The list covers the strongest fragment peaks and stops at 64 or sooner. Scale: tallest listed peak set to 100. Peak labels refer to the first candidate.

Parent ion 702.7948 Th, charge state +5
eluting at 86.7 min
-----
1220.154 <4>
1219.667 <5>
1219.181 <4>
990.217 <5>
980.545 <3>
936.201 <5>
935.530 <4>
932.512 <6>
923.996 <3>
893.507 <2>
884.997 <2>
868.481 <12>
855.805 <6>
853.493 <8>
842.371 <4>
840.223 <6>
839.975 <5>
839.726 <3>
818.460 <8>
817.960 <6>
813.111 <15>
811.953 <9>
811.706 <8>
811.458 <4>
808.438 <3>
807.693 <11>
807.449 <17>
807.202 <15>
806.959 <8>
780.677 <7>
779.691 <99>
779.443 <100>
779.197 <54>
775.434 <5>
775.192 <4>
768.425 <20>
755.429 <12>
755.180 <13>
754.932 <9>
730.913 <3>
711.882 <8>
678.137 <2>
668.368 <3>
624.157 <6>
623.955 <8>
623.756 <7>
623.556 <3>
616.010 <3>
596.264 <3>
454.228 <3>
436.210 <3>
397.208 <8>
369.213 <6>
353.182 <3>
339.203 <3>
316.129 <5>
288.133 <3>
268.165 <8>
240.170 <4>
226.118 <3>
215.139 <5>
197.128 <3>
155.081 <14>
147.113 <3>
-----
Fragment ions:
  147.113 y1 +K
  813.111 y22 3+
  855.805 y23 3+ +K
  893.507 y24 3+ +I
  155.081 b2 +GP
  268.165 b3 +L
  397.208 b4 +E
  240.170 a3
  369.213 a4
Proposed sequence: GPLEPPQIIKPWSLSC(cam)LRPAPPLRPSAALGYK (60%)

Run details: Sample species: Homo sapiens. The sample: strain: NB4; material: cells; medium: RPMI-1640; method: label-free nanoLC-MS/MS, Q Exactive, Top10 HCD. enzyme=trypsin. MS/MS fragmentation: HCD.